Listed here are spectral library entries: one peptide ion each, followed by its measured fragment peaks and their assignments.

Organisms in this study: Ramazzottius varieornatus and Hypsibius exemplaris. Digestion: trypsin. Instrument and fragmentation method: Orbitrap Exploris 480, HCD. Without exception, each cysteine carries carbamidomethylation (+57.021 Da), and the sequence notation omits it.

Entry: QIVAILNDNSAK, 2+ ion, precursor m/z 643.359
136.0757, 7; 147.1127, 6 y1+;
157.1339, 8 internal AI-CO; 185.1301, 6 internal AI;
187.1072, 5; 196.1447, 40;
197.1291, 24; 214.1549, 100 a2+;
215.1024, 5; 218.1509, 7 y2+;
224.1399, 41 b2-H2O+; 225.1215, 9 b2-NH3+;
242.1491, 44 b2+; 296.1972, 9;
305.1826, 9 y3+; 323.2074, 15 b3-H2O+;
324.1919, 49 b3-NH3+; 341.2186, 11 b3+;
394.2444, 11 b4-H2O+; 395.2304, 42 b4-NH3+;
412.2537, 8 b4+; 419.2262, 15 y4+;
507.3310, 10 b5-H2O+; 525.7729, 7;
534.2502, 9 y5+; 631.2675, 11 y6-NH3+;
634.3566, 34 precursor-H2O++; 648.2946, 48 y6+;
744.3494, 6 y7-NH3+; 761.3809, 95 y7+;
782.7440, 6; 874.4614, 46 y8+;
945.5004, 82 y9+; 1027.5725, 6;
1044.5685, 98 y10+; 1070.5472, 8;
1157.6554, 7 y11+
Confidence: 99%

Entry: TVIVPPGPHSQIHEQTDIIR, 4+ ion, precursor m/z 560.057
169.1340, 5 internal VP-CO; 171.1129, 4;
173.1089, 3; 173.1284, 100 a2+;
173.1478, 3; 175.1191, 8 y1+;
185.1644, 19 internal VI-CO; 195.1140, 2 internal PP;
197.1284, 2 internal VP; 201.1235, 31 b2+;
213.1591, 9 internal VI; 314.2092, 8 b3+;
401.2867, 7 y3+; 427.7180, 2;
456.9897, 2; 457.2415, 3;
462.2447, 4; 476.2440, 6;
506.2651, 4 y8++; 525.2820, 2 y13+++;
525.6100, 4; 540.7646, 5;
544.2768, 4 y14+++; 544.6188, 5;
546.2912, 2; 551.2729, 3;
571.2950, 3; 576.6312, 19 y15+++;
576.9668, 24 y15+++ M+1; 602.9822, 4;
603.3116, 7; 604.2853, 2 internal PGPHSQ;
604.7961, 5; 608.8538, 2;
608.9836, 96 y16+++; 609.1132, 3;
617.3607, 5 y5+; 633.3297, 3;
636.3118, 2; 670.3577, 3 y11++;
674.3459, 2; 701.3386, 3;
712.8373, 5; 717.3638, 3;
738.8798, 3 y12++; 739.3839, 3 y12++ M+1;
745.4193, 9 y6+; 769.3845, 2;
787.4116, 6 y13++; 807.4119, 2 y14-NH3++;
814.4200, 7; 815.9189, 6 y14++;
821.4190, 6; 855.9460, 3;
864.4470, 24 y15++; 874.4643, 13 y7+;
903.9779, 2 y16-H2O++; 904.4652, 3 y16-NH3++;
912.9733, 25 y16++; 950.4512, 8;
952.4884, 2; 1011.5204, 6 y8+;
1021.4977, 4; 1124.6014, 2 y9+
Confidence: 99%